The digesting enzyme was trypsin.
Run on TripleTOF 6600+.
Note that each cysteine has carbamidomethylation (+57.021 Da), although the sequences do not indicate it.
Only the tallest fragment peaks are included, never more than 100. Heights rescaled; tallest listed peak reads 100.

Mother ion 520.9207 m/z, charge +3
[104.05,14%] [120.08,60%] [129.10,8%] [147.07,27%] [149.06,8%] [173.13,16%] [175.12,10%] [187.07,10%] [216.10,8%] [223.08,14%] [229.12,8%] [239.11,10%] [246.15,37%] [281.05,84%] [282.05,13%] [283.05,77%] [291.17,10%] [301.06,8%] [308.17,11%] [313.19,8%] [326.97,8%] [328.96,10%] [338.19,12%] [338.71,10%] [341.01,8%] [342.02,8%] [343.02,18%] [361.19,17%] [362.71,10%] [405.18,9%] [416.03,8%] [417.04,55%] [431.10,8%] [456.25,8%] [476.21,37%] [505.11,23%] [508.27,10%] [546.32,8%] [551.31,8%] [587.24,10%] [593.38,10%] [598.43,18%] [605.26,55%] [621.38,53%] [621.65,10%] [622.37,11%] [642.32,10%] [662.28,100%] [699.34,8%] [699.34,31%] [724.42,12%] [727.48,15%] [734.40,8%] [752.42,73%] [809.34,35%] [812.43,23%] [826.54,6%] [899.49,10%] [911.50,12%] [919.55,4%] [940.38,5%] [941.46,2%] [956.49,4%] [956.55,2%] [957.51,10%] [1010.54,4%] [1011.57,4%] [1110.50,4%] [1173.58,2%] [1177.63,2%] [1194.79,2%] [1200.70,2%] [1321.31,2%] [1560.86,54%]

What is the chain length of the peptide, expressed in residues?
14 residues long.

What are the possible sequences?
SLLHGLMFGEDDAR
Est. probability: 99%
Not ruled out: nothing close

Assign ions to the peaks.
* 175.12 = y1
* 246.15 = y2
* 361.19 = y3
* 476.21 = y4
* 605.26 = y5
* 662.28 = y6
* 809.34 = y7
* 405.18 = y7 2+
* 940.38 = y8
* 1110.50 = y10
* 621.38 = b6
* 752.42 = b7
* 899.49 = b8
* 587.24 = y5-H2O
* 734.40 = b7-H2O
* 173.13 = a2
* 308.17 = int. LHG
* 104.05 = immonium M
* 120.08 = immonium F

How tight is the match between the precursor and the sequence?
The computed m/z is 520.9207; the error is therefore 0.0 ppm.

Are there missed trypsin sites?
The peptide contains none.

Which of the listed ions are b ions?
b6, b7 and b8.